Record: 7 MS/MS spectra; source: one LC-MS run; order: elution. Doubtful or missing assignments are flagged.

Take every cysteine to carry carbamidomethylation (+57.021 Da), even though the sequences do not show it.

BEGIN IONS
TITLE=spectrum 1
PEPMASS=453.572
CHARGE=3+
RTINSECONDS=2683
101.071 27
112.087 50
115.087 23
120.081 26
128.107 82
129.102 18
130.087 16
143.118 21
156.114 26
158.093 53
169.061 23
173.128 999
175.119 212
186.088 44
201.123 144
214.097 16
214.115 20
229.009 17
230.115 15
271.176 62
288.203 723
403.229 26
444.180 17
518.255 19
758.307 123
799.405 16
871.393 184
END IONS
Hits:
* SLLGQEGRDDLR - 90%
Ion assignments: immonium Q = 101.071; immonium R-NH3 = 112.087; y1-NH3 = 158.093; a2 = 173.128; y1 = 175.119; internal GQ = 186.088; b2 = 201.123; y2-NH3 = 271.176; y2 = 288.203; y3 = 403.229; internal GRDD = 444.180; y4 = 518.255

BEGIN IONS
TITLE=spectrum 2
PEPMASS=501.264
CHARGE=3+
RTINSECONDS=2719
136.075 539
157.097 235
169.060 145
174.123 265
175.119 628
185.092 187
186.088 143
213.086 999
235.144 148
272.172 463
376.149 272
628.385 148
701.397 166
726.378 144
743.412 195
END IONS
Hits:
* VGQPDYVDVTRPR - 90%
Ion assignments: immonium Y = 136.075; b2 = 157.097; y1 = 175.119; internal PD-CO = 185.092; internal GQ = 186.088; internal PD = 213.086; y2 = 272.172; internal PDY = 376.149; y5 = 628.385; y6-NH3 = 726.378; y6 = 743.412

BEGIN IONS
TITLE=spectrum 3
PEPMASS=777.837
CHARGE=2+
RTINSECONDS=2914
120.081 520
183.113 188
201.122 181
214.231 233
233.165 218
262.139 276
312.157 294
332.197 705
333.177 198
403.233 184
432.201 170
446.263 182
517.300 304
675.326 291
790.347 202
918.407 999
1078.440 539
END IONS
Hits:
* ISEFCGADAATCPR - 90%
Ion assignments: immonium F = 120.081; b2-H2O = 183.113; b2 = 201.122; b3-H2O = 312.157; y3 = 432.201; y6 = 675.326; y7 = 790.347; y9 = 918.407; y10 = 1078.440

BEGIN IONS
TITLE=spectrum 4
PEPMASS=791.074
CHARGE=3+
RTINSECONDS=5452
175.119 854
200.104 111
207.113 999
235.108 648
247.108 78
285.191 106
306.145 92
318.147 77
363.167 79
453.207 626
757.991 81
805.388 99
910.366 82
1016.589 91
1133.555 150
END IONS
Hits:
* YAAGLSASTFLRPQQVIDYDR - 90%
Ion assignments: y1 = 175.119; internal AAG = 200.104; a2 = 207.113; b2 = 235.108; b3 = 306.145; b4 = 363.167; y3 = 453.207; y9 = 1133.555

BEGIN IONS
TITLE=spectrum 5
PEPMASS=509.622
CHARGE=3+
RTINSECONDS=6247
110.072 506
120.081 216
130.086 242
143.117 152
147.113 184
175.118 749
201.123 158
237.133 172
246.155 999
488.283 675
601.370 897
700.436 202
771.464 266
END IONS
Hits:
* AGLSAQEVAVLLEAR - 90%
Ion assignments: y1 = 175.118; internal LS = 201.123; y2 = 246.155; y4 = 488.283; y5 = 601.370; y6 = 700.436; y7 = 771.464

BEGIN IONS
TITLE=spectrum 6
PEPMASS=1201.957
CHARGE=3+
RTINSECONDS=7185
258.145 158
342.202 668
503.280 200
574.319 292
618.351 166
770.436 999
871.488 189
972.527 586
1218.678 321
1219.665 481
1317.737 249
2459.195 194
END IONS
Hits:
* LVEIYQNTQGVLDGAQEAAGGTAVFVTTPVADLQK - 90%
Ion assignments: y2-NH3 = 258.145; b3 = 342.202; y4 = 503.280; y5 = 574.319; b5 = 618.351; y7 = 770.436; y8 = 871.488; y9 = 972.527; y11 = 1218.678; y12 = 1317.737

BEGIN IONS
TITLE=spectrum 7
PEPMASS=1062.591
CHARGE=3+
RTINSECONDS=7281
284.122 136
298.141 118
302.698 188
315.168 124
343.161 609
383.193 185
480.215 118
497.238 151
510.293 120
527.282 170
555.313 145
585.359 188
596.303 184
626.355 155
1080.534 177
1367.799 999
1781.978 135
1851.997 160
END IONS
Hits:
* LALGGDLVPDAVNVAGGAIDPYVRPGIPLVEK - 60%
* something unlisted - 40%
Ion assignments: internal PDA = 284.122; internal LGGD = 343.161; internal VPDA = 383.193; internal PDAVN = 497.238; b6 = 527.282; y5 = 585.359; internal PDAVNV = 596.303; y12 = 1367.799; y18 = 1851.997

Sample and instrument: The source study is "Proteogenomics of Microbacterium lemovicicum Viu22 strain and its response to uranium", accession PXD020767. Sample species: Microbacterium sp. LEw-1055. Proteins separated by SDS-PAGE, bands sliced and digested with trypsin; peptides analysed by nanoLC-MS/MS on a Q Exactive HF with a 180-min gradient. The sample: strain: Viu22. The protein sample was treated with trypsin for digestion. Mass spectrometer used: Q Exactive HF.